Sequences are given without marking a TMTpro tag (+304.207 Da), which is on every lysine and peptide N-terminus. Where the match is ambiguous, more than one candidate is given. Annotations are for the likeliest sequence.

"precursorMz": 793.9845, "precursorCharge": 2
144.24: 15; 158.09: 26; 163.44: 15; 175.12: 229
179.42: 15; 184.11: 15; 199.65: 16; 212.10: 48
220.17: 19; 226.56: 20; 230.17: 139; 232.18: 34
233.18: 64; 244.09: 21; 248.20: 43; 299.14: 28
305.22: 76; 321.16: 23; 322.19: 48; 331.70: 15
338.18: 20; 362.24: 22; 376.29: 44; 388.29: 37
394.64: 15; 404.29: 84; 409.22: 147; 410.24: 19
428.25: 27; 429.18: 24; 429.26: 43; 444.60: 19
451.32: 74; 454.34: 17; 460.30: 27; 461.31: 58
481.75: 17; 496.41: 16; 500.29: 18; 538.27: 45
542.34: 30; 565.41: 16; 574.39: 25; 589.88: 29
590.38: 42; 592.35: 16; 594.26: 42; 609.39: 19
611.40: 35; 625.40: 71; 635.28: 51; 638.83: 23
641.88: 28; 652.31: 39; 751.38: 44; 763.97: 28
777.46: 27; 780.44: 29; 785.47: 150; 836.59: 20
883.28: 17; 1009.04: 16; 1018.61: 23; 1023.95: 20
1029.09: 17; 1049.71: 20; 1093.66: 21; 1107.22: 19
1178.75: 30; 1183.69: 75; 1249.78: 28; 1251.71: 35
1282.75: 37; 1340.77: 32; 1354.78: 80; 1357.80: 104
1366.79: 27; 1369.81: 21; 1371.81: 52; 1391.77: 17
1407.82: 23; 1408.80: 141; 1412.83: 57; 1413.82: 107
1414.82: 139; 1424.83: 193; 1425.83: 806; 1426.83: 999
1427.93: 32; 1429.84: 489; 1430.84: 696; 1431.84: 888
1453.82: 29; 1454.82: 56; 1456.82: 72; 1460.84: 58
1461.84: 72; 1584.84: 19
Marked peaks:
ion	m/z
y1 +R	175.12
y2 +Y	338.18
y3 +A	409.22
y4 +E	538.27
y5 +N	652.31
y6 +V	751.38
y7 +K	1183.69
y7++	592.35
b1 +V	404.29
b2 +K	836.59
b4 +VN	1049.71
b5 +E	1178.75
b5++	589.88
b6 +A	1249.78
b6++	625.40
y1-NH3	158.09
y2-NH3	321.16
y5-NH3	635.28
a1	376.29
prec-NH3++	785.47
tag ion	305.22
Matches:
1. VKVNEAYR [0.99]
Modified residues: only the fixed ones; Theoretical neutral mass: 1585.9437 Da; Precursor mass error: +6.8 ppm; Backbone bonds with an ion: 7 of 7; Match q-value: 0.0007; Neutral mass: 1585.954 Da; Residues the ladder does not order: none

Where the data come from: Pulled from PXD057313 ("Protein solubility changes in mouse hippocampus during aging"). Origin (species): Mus musculus. Hippocampal tissue fractions run on short gels, in-gel trypsin digestion, TMT18-plex labelling, pooled, basic pH RP fractionation, nano C18 90 min gradient LC-MS/MS on Orbitrap Exploris 480, data-dependent HCD. Sample conditions: run type: fraction series; material: hippocampus; fraction: 8. The digesting enzyme was trypsin. Spectra from Orbitrap Exploris 480, fragmentation method HCD.